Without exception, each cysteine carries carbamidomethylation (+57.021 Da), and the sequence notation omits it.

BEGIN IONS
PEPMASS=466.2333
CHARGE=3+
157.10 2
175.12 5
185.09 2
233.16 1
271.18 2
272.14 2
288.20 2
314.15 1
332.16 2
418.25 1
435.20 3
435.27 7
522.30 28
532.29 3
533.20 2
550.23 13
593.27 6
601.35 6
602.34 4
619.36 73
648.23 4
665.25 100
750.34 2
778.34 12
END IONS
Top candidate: RDYDDLPSFIR
Est. probability: 99%
Modified residues: none
Molecular formula: C62H93N17O20
Calculated monoisotopic mass: 1395.6783 Da
Precursor error: -0.1 ppm
Backbone bonds with an ion: 9 of 10
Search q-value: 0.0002
Species: Trichoplusia ni
Ions assigned: 157.10 = internal PS-CO; 175.12 = y_1; 185.09 = internal PS; 271.18 = y_2-NH3; 272.14 = b_2; 288.20 = y_2; 314.15 = internal PSF-H2O; 332.16 = internal PSF; 418.25 = y_3-NH3; 435.20 = b_3; 435.27 = y_3; 522.30 = y_4; 533.20 = b_4-NH3; 550.23 = b_4; 601.35 = y_5-H2O; 619.36 = y_5; 648.23 = b_5-NH3; 665.25 = b_5; 750.34 = a_6; 778.34 = b_6

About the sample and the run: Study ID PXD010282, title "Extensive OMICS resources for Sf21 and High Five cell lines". The study covers Spodoptera frugiperda and Trichoplusia ni. Sample conditions: strain: High Five; material: cells; extract: tryptic peptides, high pH reversed-phase prefractionated; method: MaxQuant Andromeda peak list, HCD FTMS. Peptides were generated by digestion with trypsin. The software merged each recognised isotope cluster into one peak at charge 1.